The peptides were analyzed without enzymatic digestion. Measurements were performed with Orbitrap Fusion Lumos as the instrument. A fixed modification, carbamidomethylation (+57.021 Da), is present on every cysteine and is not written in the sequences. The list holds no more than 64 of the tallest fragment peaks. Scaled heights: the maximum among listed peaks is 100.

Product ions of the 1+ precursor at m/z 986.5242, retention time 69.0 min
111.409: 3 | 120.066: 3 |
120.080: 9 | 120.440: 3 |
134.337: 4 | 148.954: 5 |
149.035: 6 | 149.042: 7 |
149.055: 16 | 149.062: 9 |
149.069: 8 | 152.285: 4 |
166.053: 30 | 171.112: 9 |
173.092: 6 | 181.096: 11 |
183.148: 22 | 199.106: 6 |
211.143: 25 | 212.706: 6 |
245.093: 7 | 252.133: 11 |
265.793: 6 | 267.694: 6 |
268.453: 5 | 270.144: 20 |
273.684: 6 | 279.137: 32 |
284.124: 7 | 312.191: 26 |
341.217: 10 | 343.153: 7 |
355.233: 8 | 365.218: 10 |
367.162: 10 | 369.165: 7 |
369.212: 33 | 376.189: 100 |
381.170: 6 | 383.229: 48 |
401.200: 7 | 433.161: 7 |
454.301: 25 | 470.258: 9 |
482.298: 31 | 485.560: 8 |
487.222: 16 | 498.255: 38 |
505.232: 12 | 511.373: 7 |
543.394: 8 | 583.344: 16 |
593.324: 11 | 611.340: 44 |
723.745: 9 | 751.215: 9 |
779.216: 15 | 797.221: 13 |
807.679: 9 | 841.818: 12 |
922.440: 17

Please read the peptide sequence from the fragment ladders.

Since the precursor at m/z 986.5242 has charge 1+, its neutral mass is 985.517 Da.

y series from the C-terminal end, starting value H2O + H+ (19.018):
y1 166.053: +147.035 = M(+15.99)
y2 279.137: +113.084 = L/I
y3 376.189: +97.052 = P
y4 505.232: +129.043 = E
What is left from the last y ion to MH+: 481.29 = an unresolved gap

b series | from N-terminus | start H+ (1.007):
b2 211.143: +210.136 = a gap consistent with L/I + P
b3 312.191: +101.048 = T
b4 383.229: +71.038 = A
b5 482.298: +99.069 = V
b6 611.340: +129.042 = E
Remaining mass between the last b ion and MH+ - H2O: 357.17 = an unresolved gap

Partial sequence: [210.136 Da]TAVEPLM(ox). L = Leu or Ile.

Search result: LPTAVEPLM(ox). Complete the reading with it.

LP accounts for the 210.136 gap (calc. 210.137).
The whole peptide comes to 985.515 Da, against 985.517 measured.

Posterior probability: 99%
Peak identities: 166.053 y1; 171.112 internal-AV; 173.092 internal-TA; 181.096 internal-PT-H2O; 183.148 a2; 199.106 internal-PT; 211.143 b2; 252.133 internal-PTA-H2O; 270.144 internal-PTA; 279.137 y2; 312.191 b3; 355.233 a4; 365.218 b4-H2O; 369.212 internal-PTAV; 376.189 y3; 383.229 b4; 401.200 internal-TAVE; 454.301 a5; 482.298 b5; 487.222 y4-H2O; 498.255 internal-PTAVE; 505.232 y4; 583.344 a6; 593.324 b6-H2O; 611.340 b6